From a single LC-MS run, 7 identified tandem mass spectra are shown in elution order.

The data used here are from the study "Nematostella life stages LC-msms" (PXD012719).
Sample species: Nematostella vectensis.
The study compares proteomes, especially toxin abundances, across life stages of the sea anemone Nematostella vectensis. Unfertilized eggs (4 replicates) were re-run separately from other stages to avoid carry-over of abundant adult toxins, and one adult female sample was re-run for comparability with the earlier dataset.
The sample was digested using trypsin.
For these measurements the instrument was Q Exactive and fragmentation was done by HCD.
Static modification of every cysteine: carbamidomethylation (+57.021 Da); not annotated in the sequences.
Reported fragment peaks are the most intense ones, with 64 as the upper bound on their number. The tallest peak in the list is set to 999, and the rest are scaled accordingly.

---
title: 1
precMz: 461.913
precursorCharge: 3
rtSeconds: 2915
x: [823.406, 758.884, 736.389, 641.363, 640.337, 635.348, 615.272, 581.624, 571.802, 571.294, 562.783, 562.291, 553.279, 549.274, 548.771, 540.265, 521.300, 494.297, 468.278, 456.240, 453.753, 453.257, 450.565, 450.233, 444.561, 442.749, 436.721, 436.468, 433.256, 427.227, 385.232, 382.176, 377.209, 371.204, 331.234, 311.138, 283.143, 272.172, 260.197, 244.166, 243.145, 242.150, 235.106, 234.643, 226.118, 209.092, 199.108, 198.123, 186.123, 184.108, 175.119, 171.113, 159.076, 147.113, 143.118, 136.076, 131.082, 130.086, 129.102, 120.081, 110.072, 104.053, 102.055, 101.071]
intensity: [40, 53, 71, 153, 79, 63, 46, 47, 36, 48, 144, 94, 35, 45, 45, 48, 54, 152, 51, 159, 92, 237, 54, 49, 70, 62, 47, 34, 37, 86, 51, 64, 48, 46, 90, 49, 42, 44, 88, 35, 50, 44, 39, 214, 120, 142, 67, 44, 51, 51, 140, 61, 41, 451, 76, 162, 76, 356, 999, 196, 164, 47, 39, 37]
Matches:
1. NKQEDKFYAIK | almost certain, 99%
Elemental formula: C63H98N16O19; Intensity explained: 55%; Bond coverage: 10 of 10; Residues the ladder does not order: none
Annotated peaks:
- 147.113: y1
- 260.197: y2
- 331.234: y3
- 494.297: y4
- 641.363: y5
- 385.232: y6 2+
- 442.749: y7 2+
- 571.294: y9 2+
- 635.348: y10 2+
- 243.145: b2
- 371.204: b3
- 615.272: b5
- 129.102: y1-H2O
- 130.086: y1-NH3
- 562.291: y9-H2O 2+
- 226.118: b2-NH3
- 436.721: b7-H2O 2+
- 456.240: precursor-NH3 3+
- 382.176: int. FYA
- 101.071: imm. Q
- 102.055: imm. E
- 120.081: imm. F
- 136.076: imm. Y

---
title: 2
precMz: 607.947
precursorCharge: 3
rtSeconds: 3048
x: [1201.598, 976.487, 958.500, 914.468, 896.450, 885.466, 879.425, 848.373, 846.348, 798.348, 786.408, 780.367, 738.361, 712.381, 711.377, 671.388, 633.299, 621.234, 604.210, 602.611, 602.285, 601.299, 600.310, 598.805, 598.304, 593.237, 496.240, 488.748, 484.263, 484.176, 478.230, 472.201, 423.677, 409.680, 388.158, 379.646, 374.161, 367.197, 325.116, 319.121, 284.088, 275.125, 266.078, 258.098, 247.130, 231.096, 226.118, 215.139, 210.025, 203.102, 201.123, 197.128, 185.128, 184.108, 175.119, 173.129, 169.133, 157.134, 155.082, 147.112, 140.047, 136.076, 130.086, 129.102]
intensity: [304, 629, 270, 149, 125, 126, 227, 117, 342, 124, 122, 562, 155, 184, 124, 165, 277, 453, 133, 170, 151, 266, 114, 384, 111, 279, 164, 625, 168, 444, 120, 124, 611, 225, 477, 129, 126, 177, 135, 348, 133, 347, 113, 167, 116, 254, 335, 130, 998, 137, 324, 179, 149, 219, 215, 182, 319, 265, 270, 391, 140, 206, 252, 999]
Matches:
1. CWHHPGAPVFHEGYK | almost certain, 99%
Elemental formula: C85H112N24O20S; Intensity explained: 58%; Bond coverage: 11 of 14; Residues the ladder does not order: C1-W2, P5-G6, G13-Y14
Annotated peaks:
- 147.112: y1
- 367.197: y3
- 496.240: y4
- 633.299: y5
- 780.367: y6
- 976.487: y8
- 488.748: y8 2+
- 1201.598: y11
- 601.299: y11 2+
- 738.361: y13 2+
- 484.176: b3
- 621.234: b4
- 388.158: b6 2+
- 846.348: b7
- 423.677: b7 2+
- 472.201: b8 2+
- 129.102: y1-H2O
- 130.086: y1-NH3
- 478.230: y4-H2O
- 319.121: a2
- 593.237: a4
- 155.082: int. PG
- 169.133: int. PV-CO
- 197.128: int. PV
- 226.118: int. PGA
- 247.130: int. HH-CO
- 275.125: int. HH
- 136.076: imm. Y

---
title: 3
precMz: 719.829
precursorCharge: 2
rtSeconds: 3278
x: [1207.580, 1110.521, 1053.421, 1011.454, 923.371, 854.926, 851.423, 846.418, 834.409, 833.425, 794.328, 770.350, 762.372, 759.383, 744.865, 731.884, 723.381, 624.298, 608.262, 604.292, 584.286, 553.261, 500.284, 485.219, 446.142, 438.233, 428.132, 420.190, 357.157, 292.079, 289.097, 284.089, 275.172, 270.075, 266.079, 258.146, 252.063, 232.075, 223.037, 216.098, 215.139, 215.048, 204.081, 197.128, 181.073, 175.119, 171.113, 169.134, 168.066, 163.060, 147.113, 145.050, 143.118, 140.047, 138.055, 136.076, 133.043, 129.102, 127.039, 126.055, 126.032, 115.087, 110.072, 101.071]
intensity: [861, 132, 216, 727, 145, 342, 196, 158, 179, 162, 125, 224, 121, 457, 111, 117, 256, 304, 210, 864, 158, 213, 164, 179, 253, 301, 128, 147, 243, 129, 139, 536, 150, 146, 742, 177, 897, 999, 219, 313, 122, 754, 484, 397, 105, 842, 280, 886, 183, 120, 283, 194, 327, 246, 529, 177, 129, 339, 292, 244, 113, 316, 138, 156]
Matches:
1. ACPVCQVADYQK | almost certain, 99%
Elemental formula: C60H95N17O20S2; Intensity explained: 37%; Bond coverage: 9 of 11; Residues the ladder does not order: A1-C2, Q6-V7
Annotated peaks:
- 147.113: y1
- 275.172: y2
- 438.233: y3
- 553.261: y4
- 624.298: y5
- 851.423: y7
- 1011.454: y8
- 1110.521: y9
- 1207.580: y10
- 604.292: y10 2+
- 232.075: b2
- 129.102: y1-H2O
- 258.146: y2-NH3
- 833.425: y7-H2O
- 834.409: y7-NH3
- 204.081: a2
- 357.157: int. CPV
- 485.219: int. PVCQ
- 584.286: int. PVCQV
- 101.071: imm. Q
- 133.043: imm. C(cam)
- 136.076: imm. Y

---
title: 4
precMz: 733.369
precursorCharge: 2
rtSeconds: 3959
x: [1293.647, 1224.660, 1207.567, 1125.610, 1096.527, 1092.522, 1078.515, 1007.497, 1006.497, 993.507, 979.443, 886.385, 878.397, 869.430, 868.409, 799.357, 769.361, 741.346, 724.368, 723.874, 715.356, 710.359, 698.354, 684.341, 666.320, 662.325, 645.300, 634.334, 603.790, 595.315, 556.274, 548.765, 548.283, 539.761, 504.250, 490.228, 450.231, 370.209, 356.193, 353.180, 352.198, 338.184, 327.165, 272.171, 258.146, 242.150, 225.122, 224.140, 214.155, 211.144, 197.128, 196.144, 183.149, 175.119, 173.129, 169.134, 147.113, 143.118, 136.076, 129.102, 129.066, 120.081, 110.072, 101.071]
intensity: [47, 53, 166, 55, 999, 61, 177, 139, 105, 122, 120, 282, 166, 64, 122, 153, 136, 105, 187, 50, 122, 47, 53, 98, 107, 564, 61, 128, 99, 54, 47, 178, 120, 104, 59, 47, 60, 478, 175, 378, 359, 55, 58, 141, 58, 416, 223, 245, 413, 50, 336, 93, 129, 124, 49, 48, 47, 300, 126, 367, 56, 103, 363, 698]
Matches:
1. QLQPLSDQAEHTV | almost certain, 99%
Elemental formula: C62H100N18O23; Intensity explained: 59%; Bond coverage: 6 of 12; Residues the ladder does not order: Q1-L2, P4-L5, D7-Q8, A9-E10, H11-V13
Annotated peaks:
- 356.193: y3
- 556.274: y5
- 799.357: y7
- 886.385: y8
- 1096.527: y10
- 548.765: y10 2+
- 242.150: b2
- 370.209: b3
- 338.184: y3-H2O
- 666.320: y6-H2O
- 1078.515: y10-H2O
- 539.761: y10-H2O 2+
- 1207.567: y11-NH3
- 603.790: y11-H2O 2+
- 224.140: b2-H2O
- 225.122: b2-NH3
- 352.198: b3-H2O
- 353.180: b3-NH3
- 450.231: b4-NH3
- 1092.522: b10-H2O
- 101.071: a1
- 214.155: a2
- 724.368: precursor-H2O 2+
- 183.149: int. PL-CO
- 211.144: int. PL
- 110.072: imm. H

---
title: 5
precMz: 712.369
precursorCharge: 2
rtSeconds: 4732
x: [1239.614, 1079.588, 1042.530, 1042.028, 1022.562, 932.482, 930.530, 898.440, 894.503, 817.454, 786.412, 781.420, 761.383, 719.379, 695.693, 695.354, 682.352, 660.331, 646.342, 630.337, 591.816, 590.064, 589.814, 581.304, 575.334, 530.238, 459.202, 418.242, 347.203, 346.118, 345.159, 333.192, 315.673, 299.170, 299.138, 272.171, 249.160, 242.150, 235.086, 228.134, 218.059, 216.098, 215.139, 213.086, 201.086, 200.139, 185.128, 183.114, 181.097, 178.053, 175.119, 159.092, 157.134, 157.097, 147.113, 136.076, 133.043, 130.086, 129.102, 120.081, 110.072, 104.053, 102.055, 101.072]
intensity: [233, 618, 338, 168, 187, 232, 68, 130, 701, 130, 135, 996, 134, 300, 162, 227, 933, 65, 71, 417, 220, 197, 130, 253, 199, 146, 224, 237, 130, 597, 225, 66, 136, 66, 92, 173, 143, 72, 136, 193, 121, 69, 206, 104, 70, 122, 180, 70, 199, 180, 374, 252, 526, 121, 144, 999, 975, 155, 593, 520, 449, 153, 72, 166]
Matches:
1. ALCGQLVTYATAR | almost certain, 99%
Elemental formula: C61H102N18O19S; Intensity explained: 54%; Bond coverage: 10 of 12; Residues the ladder does not order: A1-L2, T11-A12
Annotated peaks:
- 175.119: y1
- 347.203: y3
- 418.242: y4
- 581.304: y5
- 682.352: y6
- 781.420: y7
- 894.503: y8
- 1022.562: y9
- 1079.588: y10
- 1239.614: y11
- 185.128: b2
- 345.159: b3
- 530.238: b5
- 157.134: a2
- 218.059: int. CG
- 242.150: int. QL
- 299.170: int. GQL
- 346.118: int. CGQ
- 459.202: int. LCGQ
- 101.072: imm. Q
- 133.043: imm. C(cam)
- 136.076: imm. Y

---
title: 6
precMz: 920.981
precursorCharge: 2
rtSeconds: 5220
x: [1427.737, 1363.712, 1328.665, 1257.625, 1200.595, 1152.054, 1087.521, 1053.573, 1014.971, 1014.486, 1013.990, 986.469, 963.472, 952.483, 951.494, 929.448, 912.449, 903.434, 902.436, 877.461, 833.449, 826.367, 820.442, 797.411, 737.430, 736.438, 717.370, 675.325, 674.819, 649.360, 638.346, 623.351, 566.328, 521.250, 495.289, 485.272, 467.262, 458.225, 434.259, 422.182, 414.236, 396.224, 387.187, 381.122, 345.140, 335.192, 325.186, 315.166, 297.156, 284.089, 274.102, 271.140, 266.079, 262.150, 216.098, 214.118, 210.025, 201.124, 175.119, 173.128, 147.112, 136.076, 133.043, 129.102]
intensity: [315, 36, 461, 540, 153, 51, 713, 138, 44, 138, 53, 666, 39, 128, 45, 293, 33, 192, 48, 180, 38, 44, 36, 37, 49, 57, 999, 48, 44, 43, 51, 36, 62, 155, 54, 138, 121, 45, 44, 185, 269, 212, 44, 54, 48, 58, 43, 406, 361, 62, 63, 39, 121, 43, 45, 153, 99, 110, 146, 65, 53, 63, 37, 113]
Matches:
1. VNTVVAGLTGPDPVVCSR | almost certain, 99%
Elemental formula: C78H133N23O26S; Intensity explained: 71%; Bond coverage: 14 of 17; Residues the ladder does not order: V1-N2, P11-D12, P13-V14
Annotated peaks:
- 175.119: y1
- 262.150: y2
- 422.182: y3
- 521.250: y4
- 717.370: y6
- 929.448: y8
- 986.469: y9
- 1087.521: y10
- 1200.595: y11
- 1257.625: y12
- 1328.665: y13
- 1427.737: y14
- 214.118: b2
- 315.166: b3
- 414.236: b4
- 297.156: b3-H2O
- 396.224: b4-H2O
- 495.289: b5-H2O
- 566.328: b6-H2O
- 623.351: b7-H2O
- 736.438: b8-H2O
- 173.128: int. TV-CO
- 201.124: int. TV
- 216.098: int. NT
- 133.043: imm. C(cam)

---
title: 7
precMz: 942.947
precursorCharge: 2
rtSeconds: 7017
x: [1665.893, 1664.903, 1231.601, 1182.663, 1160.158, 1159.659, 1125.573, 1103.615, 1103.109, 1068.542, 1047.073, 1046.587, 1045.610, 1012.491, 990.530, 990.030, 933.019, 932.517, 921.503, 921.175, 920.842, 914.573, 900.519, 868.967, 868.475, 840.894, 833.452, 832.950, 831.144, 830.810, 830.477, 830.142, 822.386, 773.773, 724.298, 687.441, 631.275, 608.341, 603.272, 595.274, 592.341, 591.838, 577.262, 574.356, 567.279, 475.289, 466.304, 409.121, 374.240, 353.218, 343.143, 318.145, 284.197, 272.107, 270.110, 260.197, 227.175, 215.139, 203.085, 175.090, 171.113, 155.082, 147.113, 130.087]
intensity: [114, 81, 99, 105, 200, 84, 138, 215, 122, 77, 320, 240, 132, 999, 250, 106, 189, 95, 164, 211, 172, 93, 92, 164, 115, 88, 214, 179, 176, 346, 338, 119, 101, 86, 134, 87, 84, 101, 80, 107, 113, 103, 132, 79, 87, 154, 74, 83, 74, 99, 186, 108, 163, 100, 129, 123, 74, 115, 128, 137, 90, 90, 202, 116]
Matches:
1. EIGPDTM[Oxidation]IPCFSFNLK | highly likely, 90%
Elemental formula: C84H129N19O26S2; Intensity explained: 22%; Bond coverage: 6 of 15; Residues the ladder does not order: E1-M7, P9-F11, S12-F13
Annotated peaks:
- 147.113: y1
- 260.197: y2
- 374.240: y3
- 608.341: y5
- 1012.491: y8
- 1125.573: y9
- 130.087: y1-NH3
- 595.274: b6-H2O
- 215.139: a2
- 270.110: int. GPD